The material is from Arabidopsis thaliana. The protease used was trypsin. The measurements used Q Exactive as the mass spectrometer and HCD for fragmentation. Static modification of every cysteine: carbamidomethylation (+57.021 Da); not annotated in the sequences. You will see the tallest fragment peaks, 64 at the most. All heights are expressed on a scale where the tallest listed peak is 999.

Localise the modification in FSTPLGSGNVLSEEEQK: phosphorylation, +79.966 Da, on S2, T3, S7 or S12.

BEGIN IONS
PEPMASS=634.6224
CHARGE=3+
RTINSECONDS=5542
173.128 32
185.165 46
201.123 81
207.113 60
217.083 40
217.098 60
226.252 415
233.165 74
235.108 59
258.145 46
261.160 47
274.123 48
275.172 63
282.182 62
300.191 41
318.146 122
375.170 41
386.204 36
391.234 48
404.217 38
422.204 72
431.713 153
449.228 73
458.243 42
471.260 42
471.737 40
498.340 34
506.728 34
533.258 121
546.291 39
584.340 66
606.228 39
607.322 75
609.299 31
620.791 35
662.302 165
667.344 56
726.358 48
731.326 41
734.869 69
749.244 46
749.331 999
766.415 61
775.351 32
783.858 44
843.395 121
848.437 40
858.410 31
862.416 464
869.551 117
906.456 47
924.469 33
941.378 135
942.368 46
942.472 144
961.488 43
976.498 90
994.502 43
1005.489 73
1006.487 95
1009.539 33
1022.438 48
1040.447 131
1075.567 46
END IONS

Judged by b5 at 546.291 and y14 2+ at 783.858, the fit is to S7 and not to T3. On the basis of b2 at 235.108, b5 at 546.291 and y14 2+ at 783.858, the site that fits is S7, not S2. Ion evidence (y7 2+ at 431.713, y6 at 749.331 and y7 at 862.416) fits S7, not S12. The peptide is FSTPLGS[+79.9663]GNVLSEEEQK, with the modification on S7.

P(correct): 98%
Ion assignments:
mz,ion
173.128,int LS-CO
201.123,int LS
207.113,a2
217.083,int SE
217.098,b2-H2O
235.108,b2
258.145,y2-NH3
275.172,y2
282.182,int VLS-H2O
300.191,int VLS
318.146,b3-H2O
375.170,y6 2+
386.204,y3-H2O
404.217,y3
431.713,y7 2+
533.258,y4
546.291,b5
606.228,int PLGS[+79.9663]GN
662.302,y5
731.326,y6-H2O
734.869,y14-H3PO4 2+
749.331,y6
775.351,y14-NH3 2+
783.858,y14 2+
843.395,b9-H3PO4
862.416,y7
941.378,b9
942.472,b10-H3PO4
961.488,y8
1022.438,b10-H2O
1040.447,b10